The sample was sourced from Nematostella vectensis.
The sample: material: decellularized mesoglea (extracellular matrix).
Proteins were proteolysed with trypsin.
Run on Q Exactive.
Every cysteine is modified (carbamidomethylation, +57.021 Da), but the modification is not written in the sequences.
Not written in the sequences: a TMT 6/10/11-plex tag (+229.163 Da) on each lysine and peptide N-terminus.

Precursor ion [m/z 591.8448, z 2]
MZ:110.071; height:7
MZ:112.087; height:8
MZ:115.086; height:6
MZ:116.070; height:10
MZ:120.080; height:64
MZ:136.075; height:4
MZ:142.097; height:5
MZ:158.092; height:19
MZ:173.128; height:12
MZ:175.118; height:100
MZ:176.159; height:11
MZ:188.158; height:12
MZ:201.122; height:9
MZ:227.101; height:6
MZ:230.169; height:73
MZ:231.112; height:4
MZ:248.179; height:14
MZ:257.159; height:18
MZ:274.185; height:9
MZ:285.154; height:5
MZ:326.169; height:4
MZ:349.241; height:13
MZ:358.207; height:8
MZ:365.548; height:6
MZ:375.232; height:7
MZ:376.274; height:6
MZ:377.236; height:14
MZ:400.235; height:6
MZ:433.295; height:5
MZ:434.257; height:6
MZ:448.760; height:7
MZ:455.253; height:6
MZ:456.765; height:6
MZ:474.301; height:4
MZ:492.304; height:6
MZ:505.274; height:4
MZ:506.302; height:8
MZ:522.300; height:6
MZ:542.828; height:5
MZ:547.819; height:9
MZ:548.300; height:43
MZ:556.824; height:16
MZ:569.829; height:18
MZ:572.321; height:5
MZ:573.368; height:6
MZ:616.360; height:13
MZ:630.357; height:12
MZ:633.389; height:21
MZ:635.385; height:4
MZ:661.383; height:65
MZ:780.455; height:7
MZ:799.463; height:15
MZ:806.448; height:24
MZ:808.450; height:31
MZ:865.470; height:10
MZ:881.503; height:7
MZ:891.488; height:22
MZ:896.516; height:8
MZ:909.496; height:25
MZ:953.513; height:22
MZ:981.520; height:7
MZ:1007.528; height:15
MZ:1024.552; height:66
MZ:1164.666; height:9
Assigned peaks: 175.118: y(1); 230.169: tag ion; 661.383: b(4); 120.080: imm. F; 548.300: b(3); 808.450: b(5); 909.496: b(6); 806.448: y(7); 891.488: b(6)-H2O; 633.389: a(4); 158.092: y(1)-NH3; 257.159: y(2)-NH3; 377.236: b(1); 349.241: a(1); 173.128: int. TV-CO; 201.122: int. TV; 274.185: y(2); 112.087: imm. R-NH3; 358.207: y(3)-NH3; 375.232: y(3); 780.455: a(5); 881.503: a(6); 522.300: y(4); 434.257: b(2); 285.154: int. GNI; 635.385: y(5); 505.274: y(4)-NH3
Candidates: {"FGNIFTVR": 0.99}
Modified residues: only the fixed ones; Molecular formula: C53[13C]4H88N13[15N]O13; Monoisotopic mass: 1181.6760 Da; Mass error: -0.8 ppm; Backbone bonds with an ion: 7 of 7; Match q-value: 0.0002; Order not fixed by the main ion series: none